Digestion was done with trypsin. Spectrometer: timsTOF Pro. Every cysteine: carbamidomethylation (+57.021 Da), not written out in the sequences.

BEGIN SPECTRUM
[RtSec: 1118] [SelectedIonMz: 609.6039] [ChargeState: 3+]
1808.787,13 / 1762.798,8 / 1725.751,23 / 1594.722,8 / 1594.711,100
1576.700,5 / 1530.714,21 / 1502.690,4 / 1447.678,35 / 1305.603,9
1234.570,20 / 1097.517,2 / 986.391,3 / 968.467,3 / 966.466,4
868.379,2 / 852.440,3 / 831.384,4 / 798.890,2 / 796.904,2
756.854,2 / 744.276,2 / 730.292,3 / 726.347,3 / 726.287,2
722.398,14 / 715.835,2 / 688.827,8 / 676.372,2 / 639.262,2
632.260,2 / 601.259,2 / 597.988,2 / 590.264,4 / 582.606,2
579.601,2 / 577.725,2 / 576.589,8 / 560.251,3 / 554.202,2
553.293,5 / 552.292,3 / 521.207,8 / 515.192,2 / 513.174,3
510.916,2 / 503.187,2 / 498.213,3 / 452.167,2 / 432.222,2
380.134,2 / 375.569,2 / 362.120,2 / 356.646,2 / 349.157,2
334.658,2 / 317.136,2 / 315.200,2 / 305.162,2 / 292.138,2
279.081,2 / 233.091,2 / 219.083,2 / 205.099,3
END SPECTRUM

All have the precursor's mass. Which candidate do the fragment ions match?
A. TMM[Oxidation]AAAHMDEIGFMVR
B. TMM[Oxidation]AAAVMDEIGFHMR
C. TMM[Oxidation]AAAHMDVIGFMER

A (TMM[Oxidation]AAAHMDEIGFMVR). b and y ions that find a matching peak: 14 for A, 8 for B and 11 for C.

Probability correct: 90%
Alternatives: TM[Oxidation]MAAAHMDEIGFMVR (prob. 10%)
Peak labels (top candidate): y13 (1447.68), y15 (1725.75), y14-64 (1530.71), y10 (1234.57), y6 (722.40), y11 (1305.60), y14 (1594.72), y12^2 (688.83), y14-18 (1576.70), y8 (966.47), y4 (552.29), b7 (730.29), internal HMDE (513.17), a2 (205.10), y9 (1097.52), b3 (380.13), b2 (233.09), b3-18 (362.12), y5^2 (305.16), y13-17^2 (715.84), b7-18^2 (356.65)